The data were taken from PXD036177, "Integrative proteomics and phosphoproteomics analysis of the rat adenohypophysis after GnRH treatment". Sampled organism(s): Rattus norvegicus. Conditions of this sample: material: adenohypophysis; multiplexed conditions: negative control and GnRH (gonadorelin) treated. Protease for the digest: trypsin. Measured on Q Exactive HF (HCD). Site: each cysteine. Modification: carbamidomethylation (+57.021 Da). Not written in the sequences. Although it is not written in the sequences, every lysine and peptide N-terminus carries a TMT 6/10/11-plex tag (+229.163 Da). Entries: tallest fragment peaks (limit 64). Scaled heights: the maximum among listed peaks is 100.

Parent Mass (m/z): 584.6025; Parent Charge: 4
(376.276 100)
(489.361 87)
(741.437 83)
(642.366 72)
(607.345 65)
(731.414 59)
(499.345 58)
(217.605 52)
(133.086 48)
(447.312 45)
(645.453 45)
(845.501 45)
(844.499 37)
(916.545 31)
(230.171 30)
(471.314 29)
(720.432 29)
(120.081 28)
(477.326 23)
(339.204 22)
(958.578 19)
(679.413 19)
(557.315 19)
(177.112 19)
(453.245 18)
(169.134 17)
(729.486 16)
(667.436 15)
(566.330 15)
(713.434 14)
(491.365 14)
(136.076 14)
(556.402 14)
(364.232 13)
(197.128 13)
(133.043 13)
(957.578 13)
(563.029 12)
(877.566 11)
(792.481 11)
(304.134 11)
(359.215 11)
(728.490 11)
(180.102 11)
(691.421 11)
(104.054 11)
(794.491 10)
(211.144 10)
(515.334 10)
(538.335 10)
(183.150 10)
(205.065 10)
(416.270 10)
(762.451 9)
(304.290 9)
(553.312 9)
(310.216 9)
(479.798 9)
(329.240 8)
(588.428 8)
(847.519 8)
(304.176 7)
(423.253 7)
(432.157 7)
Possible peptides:
1. VSPEVPLQNILPVICAK: almost certain, 99%
PTMs: only the fixed ones
Formula: C101[13C]8H185N23[15N]2O28S
Calculated monoisotopic mass: 2334.3751 Da
Precursor error: +2.5 ppm
Share of listed intensity explained: 39%
Bonds covered: 9 of 16
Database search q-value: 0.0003
Neutral mass: 2334.381 Da
Stretches of unproven order: P3-E4, P6-L11, P12-V13
Assignments: 133.043 (imm. C(cam)); 230.171 (whole tag); 304.176 (y3(2+)); 310.216 (int(VPL)); 329.240 (b1); 339.204 (int(PLQ)); 376.276 (y1); 416.270 (b2); 447.312 (y2); 453.245 (int(PLQN)); 566.330 (int(PLQNI)); 607.345 (y3); 642.366 (b4); 679.413 (int(PLQNIL)); 720.432 (y4); 741.437 (b5); 847.519 (y13(2+)); 916.545 (y6)
Another precursor seems to contribute: TLATDILM(+15.99)GVLK/3 at m/z 583.69, with 489.361 (y2); 588.428 (y3); 645.453 (y4); 731.414 (b5); 844.499 (b6)